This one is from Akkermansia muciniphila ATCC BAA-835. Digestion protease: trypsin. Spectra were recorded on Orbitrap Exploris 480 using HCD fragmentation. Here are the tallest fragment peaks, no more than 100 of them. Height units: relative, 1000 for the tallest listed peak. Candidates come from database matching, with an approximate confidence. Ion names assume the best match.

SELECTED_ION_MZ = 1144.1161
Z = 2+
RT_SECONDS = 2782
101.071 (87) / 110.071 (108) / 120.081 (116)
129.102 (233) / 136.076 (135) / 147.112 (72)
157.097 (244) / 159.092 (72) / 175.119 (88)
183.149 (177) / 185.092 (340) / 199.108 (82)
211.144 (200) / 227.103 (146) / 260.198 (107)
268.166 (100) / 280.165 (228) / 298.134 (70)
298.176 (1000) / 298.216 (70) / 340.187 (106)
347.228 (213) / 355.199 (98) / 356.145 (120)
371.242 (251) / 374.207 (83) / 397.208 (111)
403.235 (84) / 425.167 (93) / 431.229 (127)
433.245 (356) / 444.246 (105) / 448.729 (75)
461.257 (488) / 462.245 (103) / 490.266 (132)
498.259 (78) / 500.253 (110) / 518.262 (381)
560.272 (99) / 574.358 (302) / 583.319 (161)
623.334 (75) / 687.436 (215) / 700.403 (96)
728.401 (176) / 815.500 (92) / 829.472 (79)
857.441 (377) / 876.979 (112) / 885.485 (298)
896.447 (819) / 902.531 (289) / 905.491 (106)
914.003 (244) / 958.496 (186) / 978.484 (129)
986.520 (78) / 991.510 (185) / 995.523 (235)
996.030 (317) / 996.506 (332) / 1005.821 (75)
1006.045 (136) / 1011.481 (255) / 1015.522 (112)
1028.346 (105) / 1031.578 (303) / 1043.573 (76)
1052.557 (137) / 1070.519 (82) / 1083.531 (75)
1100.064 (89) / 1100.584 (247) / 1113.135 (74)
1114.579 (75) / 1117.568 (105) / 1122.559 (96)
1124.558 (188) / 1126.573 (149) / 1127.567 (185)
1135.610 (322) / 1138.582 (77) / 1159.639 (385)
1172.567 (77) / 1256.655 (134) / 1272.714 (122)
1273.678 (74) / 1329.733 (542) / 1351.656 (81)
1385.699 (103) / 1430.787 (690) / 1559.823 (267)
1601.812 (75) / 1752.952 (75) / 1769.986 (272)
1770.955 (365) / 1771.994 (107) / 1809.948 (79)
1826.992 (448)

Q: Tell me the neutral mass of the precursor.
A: That works out to 2286.218 Da: (m/z − 1.00728) × 2.

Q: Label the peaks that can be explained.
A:
| m/z | ion |
|---|---|
| 147.11 | y1 |
| 260.20 | y2 |
| 347.23 | y3 |
| 574.36 | y5 |
| 687.44 | y6 |
| 815.50 | y7 |
| 902.53 | y8 |
| 1031.58 | y9 |
| 1159.64 | y10 |
| 1272.71 | y11 |
| 1329.73 | y12 |
| 1430.79 | y13 |
| 1559.82 | y14 |
| 1769.99 | y16 |
| 885.49 | y16++ |
| 1826.99 | y17 |
| 914.00 | y17++ |
| 995.52 | y18++ |
| 1100.58 | y20++ |
| 185.09 | b2 |
| 298.18 | b3 |
| 518.26 | b5 |
| 728.40 | b7 |
| 857.44 | b8 |
| 958.50 | b9 |
| 1015.52 | b10 |
| 1256.66 | b12 |
| 1385.70 | b13 |
| 129.10 | y1-H2O |
| 444.25 | y4-NH3 |
| 1752.95 | y16-NH3 |
| 876.98 | y16-NH3++ |
| 905.49 | y17-NH3++ |
| 986.52 | y18-H2O++ |
| 1043.57 | y19-NH3++ |
| 280.17 | b3-H2O |
| 500.25 | b5-H2O |
| 1809.95 | b17-NH3 |
| 157.10 | a2 |
| 490.27 | a5 |
| 700.40 | a7 |
| 1135.61 | prec-NH3++ |
| 183.15 | internal PL-CO |
| 211.14 | internal PL |
| 268.17 | internal GPL |
| 340.19 | internal PLE |
| 374.21 | internal PLY |
| 397.21 | internal GPLE |
| 431.23 | internal PLYG |
| 498.26 | internal PLETG |
| 101.07 | imm(Q) |
| 136.08 | imm(Y) |
| 996.03 | y18++ isotope |

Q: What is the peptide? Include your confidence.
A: SPLYGPLETGLQESQLLNSLK
Posterior probability: 0.99

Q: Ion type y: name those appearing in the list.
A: y1, y2, y3, y5, y6, y7, y8, y9, y10, y11, y12, y13, y14, y16, y17, y18 and y20.